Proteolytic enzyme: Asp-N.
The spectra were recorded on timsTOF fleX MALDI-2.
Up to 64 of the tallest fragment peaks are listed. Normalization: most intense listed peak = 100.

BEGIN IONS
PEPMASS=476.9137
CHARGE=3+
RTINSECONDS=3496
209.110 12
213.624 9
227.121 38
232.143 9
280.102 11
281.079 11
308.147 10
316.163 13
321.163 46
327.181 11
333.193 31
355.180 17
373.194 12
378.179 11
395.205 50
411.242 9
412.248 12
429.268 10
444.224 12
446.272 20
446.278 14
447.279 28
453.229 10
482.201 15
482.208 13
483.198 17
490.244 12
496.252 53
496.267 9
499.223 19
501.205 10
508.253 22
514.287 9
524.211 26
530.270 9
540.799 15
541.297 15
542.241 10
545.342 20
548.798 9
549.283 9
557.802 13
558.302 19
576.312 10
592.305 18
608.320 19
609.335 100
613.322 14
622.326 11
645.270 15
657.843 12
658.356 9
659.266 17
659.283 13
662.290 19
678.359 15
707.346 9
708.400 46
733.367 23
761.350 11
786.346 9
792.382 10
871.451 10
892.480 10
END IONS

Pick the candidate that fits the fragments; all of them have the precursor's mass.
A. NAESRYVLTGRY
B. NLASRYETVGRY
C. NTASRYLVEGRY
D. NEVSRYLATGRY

Option: A; peptide: NAESRYVLTGRY.

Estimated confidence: very high, 99%
Annotated peaks:
| m/z | ion |
|---|---|
| 378.179 | y3-17 |
| 395.205 | y3 |
| 496.252 | y4 |
| 514.287 | y8^2+ |
| 548.798 | y9-18^2+ |
| 549.283 | y9-17^2+ |
| 557.802 | y9^2+ |
| 592.305 | y5-17 |
| 609.335 | y5 |
| 613.322 | y10-18^2+ |
| 622.326 | y10^2+ |
| 657.843 | y11^2+ |
| 708.400 | y6 |